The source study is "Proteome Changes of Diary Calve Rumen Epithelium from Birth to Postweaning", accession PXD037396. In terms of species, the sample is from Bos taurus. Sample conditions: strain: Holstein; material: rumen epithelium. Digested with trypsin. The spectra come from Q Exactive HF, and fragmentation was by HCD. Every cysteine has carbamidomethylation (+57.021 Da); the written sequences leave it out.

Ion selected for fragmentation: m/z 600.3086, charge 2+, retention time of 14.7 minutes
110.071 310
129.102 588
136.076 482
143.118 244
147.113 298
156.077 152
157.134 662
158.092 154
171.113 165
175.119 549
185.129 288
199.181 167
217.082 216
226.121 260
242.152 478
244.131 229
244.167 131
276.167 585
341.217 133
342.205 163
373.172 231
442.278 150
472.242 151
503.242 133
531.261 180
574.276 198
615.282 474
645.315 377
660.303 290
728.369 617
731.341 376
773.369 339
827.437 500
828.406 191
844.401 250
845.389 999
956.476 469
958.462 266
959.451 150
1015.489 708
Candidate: AGLNAQAACAPR, 90%
Precursor mass error: +12.5 ppm; Backbone bonds with an ion: 7 of 11; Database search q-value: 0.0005; Species: Bos taurus; Neutral mass: 1198.603 Da; Order taken from the database: A1-L3, C9-P11
Fragment annotation: 158.092 y1-NH3, 175.119 y1, 242.152 b3, 503.242 y4, 574.276 y5, 645.315 y6, 773.369 y7, 844.401 y8, 958.462 y9